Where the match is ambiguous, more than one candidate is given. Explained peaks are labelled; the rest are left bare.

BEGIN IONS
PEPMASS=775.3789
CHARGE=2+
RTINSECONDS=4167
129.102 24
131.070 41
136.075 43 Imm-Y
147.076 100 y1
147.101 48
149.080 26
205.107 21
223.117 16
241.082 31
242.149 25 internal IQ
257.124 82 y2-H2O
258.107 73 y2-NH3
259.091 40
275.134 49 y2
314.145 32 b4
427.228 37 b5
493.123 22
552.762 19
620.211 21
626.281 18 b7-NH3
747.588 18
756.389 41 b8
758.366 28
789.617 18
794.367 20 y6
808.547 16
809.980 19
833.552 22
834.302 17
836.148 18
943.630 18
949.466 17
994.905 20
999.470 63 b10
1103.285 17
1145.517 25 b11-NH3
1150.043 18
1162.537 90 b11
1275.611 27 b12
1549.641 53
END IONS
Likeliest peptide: AAGNISEIQDYLQQ (0.99)
Chemical formula: C66H104N18O25
Error: +0.8 ppm
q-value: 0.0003
Protein: Glutaredoxin-1 (GLRX, P10575)
Taxon: Bos taurus

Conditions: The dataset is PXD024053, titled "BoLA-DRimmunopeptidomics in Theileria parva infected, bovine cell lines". Sampled organism(s): Bos taurus. There was no protease digestion in this experiment.